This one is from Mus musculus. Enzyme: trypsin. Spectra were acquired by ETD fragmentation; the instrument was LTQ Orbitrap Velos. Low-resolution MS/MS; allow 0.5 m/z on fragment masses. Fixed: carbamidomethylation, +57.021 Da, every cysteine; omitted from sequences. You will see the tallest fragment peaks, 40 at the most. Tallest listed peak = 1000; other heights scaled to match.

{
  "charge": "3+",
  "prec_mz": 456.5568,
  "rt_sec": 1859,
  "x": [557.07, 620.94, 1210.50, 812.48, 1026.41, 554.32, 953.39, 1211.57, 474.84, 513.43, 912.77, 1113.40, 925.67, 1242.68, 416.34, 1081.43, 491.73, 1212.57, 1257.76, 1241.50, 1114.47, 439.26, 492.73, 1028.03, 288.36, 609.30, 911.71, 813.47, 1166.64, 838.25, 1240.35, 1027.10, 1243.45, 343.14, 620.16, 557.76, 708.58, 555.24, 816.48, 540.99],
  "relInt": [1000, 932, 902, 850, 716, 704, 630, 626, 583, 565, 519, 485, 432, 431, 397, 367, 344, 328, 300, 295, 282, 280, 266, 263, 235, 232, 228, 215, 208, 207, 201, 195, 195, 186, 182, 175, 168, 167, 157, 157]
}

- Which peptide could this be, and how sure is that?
  * (-17.03)-QQSTLEEHKER - almost certain, 98%

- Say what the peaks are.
  416.34,z3
513.43,z8(2+)
557.07,z9(2+)
620.94,z10(2+)
816.48,c7
953.39,c8
1081.43,c9
1210.50,c10
1240.35,z10

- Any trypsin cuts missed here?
  1, C-terminal to K9.

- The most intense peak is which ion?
  mz=557.07; ion=z9(2+); description=the last 9 residues (STLEEHKER), charge 2+

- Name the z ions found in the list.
  z3, z8, z9 and z10.

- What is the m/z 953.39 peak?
  The ion observed at m/z 953.39 is c8. It represents the first 8 residues (QQSTLEEH), charge 1+.